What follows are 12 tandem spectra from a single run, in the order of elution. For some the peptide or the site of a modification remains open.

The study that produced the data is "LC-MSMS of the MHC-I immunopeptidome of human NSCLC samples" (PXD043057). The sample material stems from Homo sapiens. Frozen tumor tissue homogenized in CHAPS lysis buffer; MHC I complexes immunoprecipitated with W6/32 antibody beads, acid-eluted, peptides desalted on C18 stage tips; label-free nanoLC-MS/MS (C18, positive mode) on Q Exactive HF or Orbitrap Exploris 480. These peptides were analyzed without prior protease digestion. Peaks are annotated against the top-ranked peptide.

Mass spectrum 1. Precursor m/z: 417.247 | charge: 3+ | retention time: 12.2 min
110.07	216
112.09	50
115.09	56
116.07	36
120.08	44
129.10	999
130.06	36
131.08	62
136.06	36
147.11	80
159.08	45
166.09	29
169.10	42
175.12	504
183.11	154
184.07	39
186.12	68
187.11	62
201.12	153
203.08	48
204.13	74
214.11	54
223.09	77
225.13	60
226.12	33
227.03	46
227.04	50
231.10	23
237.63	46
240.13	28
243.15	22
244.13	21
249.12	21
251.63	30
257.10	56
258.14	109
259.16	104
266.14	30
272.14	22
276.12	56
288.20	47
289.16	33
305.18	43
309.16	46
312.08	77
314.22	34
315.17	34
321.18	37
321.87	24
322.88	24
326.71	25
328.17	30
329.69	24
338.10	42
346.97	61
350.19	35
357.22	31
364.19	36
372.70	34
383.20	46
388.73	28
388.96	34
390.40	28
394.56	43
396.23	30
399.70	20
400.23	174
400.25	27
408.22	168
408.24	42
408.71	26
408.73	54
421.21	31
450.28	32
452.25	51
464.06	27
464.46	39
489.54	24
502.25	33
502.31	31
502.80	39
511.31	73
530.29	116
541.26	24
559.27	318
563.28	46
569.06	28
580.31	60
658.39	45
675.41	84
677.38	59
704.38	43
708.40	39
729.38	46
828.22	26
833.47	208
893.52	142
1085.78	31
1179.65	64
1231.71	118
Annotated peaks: y1 +K at 147.11 | y2 +G at 204.13 | y3 +T at 305.18 | y4 +F at 452.25 | y5 +Q at 580.31 | y6 +K at 708.40 | y8 +GK at 893.52 | y9++ +K at 511.31 | y1-H2O at 129.10 | y2-H2O at 186.12 | y2-NH3 at 187.11 | y5-NH3 at 563.28 | y9-H2O++ at 502.31 | y9-NH3++ at 502.80 | b4-H2O at 396.23 | b6-H2O++ at 326.71 | a2 at 201.12 | immonium F at 120.08
Suggested sequence: EVKGKKQFTGK
Confidence: fairly confident
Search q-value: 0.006
Order not shown by the fragments: E1-V2, G4-K5

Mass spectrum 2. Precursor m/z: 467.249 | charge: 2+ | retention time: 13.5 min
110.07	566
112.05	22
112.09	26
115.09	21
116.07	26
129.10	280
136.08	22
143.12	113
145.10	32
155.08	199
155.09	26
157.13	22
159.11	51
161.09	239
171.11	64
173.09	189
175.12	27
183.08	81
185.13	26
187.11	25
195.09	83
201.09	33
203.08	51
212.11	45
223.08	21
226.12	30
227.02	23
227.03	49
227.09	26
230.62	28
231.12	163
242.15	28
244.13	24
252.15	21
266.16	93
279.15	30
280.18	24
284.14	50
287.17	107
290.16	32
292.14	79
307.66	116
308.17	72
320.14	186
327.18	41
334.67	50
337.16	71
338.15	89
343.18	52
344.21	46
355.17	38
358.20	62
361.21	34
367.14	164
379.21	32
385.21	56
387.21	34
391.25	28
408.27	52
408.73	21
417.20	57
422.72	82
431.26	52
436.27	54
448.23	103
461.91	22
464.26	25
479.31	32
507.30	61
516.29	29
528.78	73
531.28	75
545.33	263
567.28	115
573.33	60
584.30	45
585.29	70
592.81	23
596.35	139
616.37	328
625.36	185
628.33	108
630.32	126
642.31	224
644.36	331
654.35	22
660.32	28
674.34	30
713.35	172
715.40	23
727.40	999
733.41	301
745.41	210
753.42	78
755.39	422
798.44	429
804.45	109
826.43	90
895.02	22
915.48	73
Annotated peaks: y2 +AA at 161.09 | y6 at 596.35 | y7 +H at 733.41 | y8 +A at 804.45 | b2 +EA at 201.09 | b3 +H at 338.15 | b6 +KHG at 660.32 | b7++ +L at 387.21 | b8++ +A at 422.72 | b2-H2O at 183.08 | b3-H2O at 320.14 | b4-H2O at 448.23 | b5-H2O at 585.29 | b6-H2O at 642.31 | b7-H2O at 755.39 | b8-H2O at 826.43 | a2 at 173.09 | internal GLA at 242.15 | internal HGL at 308.17 | internal HGLA at 379.21 | internal KHGL at 436.27 | immonium H at 110.07
Suggested sequence: EAHKHGLAA
Confidence: fairly confident
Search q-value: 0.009
Order not shown by the fragments: K4-G6

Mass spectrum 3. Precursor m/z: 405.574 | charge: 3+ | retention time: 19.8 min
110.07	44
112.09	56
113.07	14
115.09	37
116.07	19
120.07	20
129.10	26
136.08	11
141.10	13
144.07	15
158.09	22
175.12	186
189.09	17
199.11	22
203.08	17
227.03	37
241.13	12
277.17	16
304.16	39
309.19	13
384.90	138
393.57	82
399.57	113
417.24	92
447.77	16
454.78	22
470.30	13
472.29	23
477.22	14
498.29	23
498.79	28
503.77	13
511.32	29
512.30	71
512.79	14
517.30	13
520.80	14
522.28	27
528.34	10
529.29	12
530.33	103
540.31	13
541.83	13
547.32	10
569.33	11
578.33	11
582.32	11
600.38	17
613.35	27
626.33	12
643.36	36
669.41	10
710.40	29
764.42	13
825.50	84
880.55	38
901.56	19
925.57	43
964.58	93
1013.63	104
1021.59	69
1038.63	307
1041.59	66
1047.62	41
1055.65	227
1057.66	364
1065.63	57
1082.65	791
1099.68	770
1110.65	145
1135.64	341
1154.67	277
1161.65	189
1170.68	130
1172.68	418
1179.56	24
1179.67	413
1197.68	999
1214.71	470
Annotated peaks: y1 +R at 175.12 | y2 +E at 304.16 | y3 +L at 417.24 | y4 +L at 530.33 | y8 at 1099.68 | b4 at 529.29 | b8++ at 520.80 | y1-NH3 at 158.09 | y5-NH3 at 669.41 | y6-NH3 at 825.50 | y8-NH3 at 1082.65 | y8-NH3++ at 541.83 | b7-NH3++ at 447.77 | a2 at 189.09 | parent-H2O+++ at 399.57 | parent at 1214.71 | immonium R-NH3 at 112.09
Suggested sequence: DTRRRLLER
Confidence: confident
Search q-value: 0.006
Order not shown by the fragments: T2-R4

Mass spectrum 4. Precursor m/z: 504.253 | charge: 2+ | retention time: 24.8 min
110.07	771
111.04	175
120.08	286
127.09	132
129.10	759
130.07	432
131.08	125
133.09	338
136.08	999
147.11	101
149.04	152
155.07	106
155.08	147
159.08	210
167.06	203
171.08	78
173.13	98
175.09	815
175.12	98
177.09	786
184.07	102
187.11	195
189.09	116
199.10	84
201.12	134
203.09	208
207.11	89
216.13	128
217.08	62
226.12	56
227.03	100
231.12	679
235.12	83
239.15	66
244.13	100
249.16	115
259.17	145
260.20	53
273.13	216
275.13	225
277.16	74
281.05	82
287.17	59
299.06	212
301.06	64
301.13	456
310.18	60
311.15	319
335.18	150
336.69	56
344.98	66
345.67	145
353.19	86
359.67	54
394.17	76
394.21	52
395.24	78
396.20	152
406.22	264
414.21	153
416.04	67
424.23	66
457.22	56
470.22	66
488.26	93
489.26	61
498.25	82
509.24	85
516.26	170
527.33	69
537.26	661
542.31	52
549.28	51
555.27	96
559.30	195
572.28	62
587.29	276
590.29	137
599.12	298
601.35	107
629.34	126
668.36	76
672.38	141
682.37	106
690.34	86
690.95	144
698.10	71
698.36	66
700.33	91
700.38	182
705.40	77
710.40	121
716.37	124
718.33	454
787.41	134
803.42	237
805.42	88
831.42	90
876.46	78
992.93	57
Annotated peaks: y2 +SA at 177.09 | y5 +HYL at 590.29 | y7 +SK at 805.42 | y8 +A at 876.46 | b2 +MA at 203.09 | b5 +SKH at 555.27 | b6 +Y at 718.33 | b6++ at 359.67 | b7 +L at 831.42 | y2-H2O at 159.08 | y5-H2O at 572.28 | y6-H2O at 700.38 | y7-H2O at 787.41 | y7-H2O++ at 394.21 | b5-H2O at 537.26 | b6-H2O at 700.33 | a2 at 175.09 | a6 at 690.34 | a7 at 803.42 | internal ASK at 287.17 | internal SKH-H2O at 335.18 | internal SKH at 353.19 | internal HYL at 414.21 | internal ASKH at 424.23 | internal SKHY at 516.26 | internal KHYL at 542.31 | immonium H at 110.07 | immonium Y at 136.08
Suggested sequence: MASKHYLSA
Confidence: fairly confident
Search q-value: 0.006
Order not shown by the fragments: S3-K4, S8-A9

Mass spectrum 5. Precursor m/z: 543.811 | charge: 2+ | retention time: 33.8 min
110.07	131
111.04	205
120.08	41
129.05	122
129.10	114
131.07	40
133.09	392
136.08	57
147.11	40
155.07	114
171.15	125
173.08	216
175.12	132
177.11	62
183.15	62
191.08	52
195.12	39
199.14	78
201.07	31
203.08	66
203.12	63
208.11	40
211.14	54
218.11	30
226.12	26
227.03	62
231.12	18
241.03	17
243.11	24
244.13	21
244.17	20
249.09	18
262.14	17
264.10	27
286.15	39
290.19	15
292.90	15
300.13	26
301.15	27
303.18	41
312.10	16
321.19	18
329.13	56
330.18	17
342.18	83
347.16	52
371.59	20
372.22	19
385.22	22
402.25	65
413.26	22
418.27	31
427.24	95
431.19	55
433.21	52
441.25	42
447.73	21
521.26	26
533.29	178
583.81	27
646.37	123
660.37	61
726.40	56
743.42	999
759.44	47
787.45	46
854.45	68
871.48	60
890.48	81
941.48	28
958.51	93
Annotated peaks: y1 +K at 147.11 | y5 at 646.37 | y6 +P at 743.42 | y6++ at 372.22 | y8 +TN at 958.51 | b4 at 441.25 | b6++ +EI at 342.18 | y1-H2O at 129.10 | y6-NH3 at 726.40 | y8-NH3 at 941.48
Suggested sequence: KTNPEIKEK
Confidence: doubtful

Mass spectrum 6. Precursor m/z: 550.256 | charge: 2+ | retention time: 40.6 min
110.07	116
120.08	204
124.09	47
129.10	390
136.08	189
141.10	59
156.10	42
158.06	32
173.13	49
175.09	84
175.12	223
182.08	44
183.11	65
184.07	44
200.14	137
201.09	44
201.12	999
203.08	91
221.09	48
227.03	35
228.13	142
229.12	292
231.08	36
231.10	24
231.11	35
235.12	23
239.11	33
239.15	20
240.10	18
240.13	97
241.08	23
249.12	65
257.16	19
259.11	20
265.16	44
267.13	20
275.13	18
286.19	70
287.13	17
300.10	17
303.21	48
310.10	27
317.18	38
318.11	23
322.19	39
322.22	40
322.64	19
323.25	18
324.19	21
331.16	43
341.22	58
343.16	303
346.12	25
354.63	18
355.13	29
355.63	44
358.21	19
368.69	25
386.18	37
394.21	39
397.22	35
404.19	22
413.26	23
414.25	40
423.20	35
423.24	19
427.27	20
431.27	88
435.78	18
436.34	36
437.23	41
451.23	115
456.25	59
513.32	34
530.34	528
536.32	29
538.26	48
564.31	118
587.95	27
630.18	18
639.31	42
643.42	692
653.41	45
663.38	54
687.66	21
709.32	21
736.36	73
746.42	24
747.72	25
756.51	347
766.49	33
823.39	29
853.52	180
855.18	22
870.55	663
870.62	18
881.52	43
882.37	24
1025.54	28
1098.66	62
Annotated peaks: y1 +R at 175.12 | y4 +FSE at 538.26 | y5 +T at 639.31 | y6 +P at 736.36 | y6++ at 368.69 | y7 +S at 823.39 | b6 at 709.32 | y2-NH3 at 287.13 | b2-H2O at 259.11 | a2 at 249.12 | immonium F at 120.08
Suggested sequence: EFSPTFSER
Confidence: fairly confident
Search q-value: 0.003
Order not shown by the fragments: E1-F2, S7-E8

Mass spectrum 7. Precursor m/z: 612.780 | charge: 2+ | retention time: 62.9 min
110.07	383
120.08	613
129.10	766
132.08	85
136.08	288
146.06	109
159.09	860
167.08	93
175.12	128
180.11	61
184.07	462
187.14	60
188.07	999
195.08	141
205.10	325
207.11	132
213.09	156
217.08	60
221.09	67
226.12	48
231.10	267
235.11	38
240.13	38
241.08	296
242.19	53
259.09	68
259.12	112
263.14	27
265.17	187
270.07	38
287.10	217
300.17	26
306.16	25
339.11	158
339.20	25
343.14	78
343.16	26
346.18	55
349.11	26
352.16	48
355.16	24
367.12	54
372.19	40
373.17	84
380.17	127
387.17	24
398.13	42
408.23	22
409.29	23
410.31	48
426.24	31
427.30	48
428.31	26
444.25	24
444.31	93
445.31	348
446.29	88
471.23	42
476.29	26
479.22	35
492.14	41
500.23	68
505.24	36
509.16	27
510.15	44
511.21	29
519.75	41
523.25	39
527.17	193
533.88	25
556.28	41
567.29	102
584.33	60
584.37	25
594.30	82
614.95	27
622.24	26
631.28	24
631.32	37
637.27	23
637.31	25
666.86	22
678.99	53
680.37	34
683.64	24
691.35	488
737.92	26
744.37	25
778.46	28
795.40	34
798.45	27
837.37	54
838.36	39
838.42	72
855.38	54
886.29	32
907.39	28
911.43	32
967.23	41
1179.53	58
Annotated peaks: y1 +W at 205.10 | y2 +F at 352.16 | y4 +KS at 567.29 | y5 +L at 680.37 | y6 +D at 795.40 | b2 +EE at 259.09 | b2-H2O at 241.08 | b5-H2O at 527.17 | b8-H2O at 855.38 | a2 at 231.10 | internal GND at 287.10 | internal NDL at 343.16 | internal DLKS at 444.25 | internal LKSF at 476.29 | immonium F at 120.08 | immonium W at 159.09
Suggested sequence: EEGNDLKSFW
Confidence: fairly confident
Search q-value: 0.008
Order not shown by the fragments: G3-N4, K7-S8

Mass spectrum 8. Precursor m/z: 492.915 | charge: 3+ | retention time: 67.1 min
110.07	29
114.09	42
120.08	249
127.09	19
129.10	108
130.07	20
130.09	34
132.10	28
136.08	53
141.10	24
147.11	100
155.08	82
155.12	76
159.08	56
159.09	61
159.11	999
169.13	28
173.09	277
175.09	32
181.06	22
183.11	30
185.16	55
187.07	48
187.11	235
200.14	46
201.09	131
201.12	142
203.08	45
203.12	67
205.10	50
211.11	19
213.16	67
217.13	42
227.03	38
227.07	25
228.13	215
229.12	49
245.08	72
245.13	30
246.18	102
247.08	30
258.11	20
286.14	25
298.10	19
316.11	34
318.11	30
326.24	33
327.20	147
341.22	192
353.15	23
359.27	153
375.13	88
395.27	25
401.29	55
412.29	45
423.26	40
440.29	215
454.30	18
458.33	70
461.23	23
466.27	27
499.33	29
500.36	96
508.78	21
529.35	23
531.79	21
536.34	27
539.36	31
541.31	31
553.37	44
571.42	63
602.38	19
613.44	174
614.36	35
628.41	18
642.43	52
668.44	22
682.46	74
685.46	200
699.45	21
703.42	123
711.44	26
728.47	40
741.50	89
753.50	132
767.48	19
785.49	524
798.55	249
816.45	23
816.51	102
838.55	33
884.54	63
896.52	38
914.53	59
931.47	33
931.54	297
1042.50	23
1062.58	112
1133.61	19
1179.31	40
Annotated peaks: no ion series assigned
Suggested sequence: no peptide assigned
A peptide near this m/z would explain some peaks: AEGDLVRLL (2+, m/z 493.29): y1 at 132.10 | b2 at 201.09 | b3 at 258.11 | y3 at 401.29 | y4 at 500.36 | y5 at 613.44 | y6 at 728.47 | y7 at 785.49 | y8 at 914.53

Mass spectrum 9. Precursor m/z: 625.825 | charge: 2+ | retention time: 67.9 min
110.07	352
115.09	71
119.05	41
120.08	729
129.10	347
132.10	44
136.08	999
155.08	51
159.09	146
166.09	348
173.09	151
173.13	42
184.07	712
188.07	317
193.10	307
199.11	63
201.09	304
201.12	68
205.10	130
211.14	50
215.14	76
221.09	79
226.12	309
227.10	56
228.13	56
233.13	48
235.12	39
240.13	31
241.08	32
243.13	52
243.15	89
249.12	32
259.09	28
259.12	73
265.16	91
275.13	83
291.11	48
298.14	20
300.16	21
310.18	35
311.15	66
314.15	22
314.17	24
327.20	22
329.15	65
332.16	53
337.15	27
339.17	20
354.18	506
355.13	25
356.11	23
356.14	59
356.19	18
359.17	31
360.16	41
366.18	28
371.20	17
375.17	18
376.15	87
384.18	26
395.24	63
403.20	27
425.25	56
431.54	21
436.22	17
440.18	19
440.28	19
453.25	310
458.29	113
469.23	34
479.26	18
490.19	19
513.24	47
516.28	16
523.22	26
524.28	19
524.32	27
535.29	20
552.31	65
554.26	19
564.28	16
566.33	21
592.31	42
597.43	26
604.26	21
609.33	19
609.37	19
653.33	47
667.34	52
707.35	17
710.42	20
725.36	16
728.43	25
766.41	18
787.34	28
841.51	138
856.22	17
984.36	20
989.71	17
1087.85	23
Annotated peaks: y1 +F at 166.09 | y2 +Y at 329.15 | b2 +AE at 201.09 | b3 +I at 314.17 | b6 +PQQ at 667.34 | b7 +V at 766.41 | a2 at 173.09 | internal QVV at 327.20 | internal PQQ at 354.18 | internal QQV at 356.19 | internal PQQV at 453.25 | internal PQQVV at 552.31 | internal PQQVVG at 609.33 | immonium F at 120.08 | immonium Y at 136.08
Suggested sequence: AEIPQQVVGYF
Confidence: tentative

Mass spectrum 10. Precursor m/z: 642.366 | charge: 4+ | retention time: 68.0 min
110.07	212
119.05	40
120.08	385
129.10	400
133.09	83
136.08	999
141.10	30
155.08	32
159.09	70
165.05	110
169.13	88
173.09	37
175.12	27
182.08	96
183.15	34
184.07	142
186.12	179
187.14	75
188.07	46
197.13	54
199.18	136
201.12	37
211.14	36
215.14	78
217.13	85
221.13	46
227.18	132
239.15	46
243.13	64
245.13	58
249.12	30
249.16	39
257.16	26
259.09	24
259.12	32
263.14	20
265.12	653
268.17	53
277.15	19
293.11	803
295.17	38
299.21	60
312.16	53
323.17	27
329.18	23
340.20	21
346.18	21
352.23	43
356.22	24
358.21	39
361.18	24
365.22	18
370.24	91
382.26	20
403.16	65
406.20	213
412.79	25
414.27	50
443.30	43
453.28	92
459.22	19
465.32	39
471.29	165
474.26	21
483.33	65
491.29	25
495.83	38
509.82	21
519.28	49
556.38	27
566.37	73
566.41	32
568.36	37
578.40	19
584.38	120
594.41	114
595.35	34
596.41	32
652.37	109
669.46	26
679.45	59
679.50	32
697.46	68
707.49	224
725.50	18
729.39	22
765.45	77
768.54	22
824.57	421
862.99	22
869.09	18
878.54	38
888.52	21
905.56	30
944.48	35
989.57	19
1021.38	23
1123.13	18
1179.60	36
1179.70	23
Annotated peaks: no ion series assigned
Suggested sequence: unidentified

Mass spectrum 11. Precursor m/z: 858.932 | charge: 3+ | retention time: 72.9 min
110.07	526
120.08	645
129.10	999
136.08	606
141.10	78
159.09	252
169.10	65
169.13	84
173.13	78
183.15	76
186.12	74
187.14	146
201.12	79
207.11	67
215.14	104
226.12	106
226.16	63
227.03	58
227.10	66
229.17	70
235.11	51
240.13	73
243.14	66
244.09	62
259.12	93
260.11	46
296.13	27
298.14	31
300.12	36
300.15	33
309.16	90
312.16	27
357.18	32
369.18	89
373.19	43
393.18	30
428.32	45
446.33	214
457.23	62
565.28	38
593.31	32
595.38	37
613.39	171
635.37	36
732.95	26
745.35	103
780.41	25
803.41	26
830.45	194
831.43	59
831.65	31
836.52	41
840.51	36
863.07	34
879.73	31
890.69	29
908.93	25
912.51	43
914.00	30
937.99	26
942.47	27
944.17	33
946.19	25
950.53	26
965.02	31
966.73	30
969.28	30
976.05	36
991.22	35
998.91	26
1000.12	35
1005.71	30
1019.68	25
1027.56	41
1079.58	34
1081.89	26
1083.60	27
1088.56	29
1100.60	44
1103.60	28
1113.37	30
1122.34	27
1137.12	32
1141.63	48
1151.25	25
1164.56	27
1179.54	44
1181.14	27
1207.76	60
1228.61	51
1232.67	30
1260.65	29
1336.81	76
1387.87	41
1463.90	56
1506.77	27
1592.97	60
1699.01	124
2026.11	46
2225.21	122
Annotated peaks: no ion series assigned
Suggested sequence: no confident match

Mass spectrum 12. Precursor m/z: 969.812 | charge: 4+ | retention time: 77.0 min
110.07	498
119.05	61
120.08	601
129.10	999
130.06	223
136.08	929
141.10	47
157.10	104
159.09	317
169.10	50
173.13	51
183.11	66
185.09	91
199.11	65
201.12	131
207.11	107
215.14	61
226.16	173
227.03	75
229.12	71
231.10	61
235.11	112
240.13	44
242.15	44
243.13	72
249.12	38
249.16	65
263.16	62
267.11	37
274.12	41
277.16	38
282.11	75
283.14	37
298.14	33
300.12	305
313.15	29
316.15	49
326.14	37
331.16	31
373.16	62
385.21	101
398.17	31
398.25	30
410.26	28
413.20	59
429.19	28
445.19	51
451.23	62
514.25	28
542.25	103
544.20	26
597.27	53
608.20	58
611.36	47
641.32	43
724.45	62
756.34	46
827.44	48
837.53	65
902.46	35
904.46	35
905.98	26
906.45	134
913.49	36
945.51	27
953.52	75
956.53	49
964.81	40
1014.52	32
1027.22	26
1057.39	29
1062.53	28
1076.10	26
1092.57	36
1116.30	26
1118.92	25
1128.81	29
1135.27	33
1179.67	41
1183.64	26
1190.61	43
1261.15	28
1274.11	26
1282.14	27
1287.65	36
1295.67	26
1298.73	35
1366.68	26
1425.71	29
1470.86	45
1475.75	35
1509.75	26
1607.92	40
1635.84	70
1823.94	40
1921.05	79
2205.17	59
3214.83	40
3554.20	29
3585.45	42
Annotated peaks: no ion series assigned
Suggested sequence: unassigned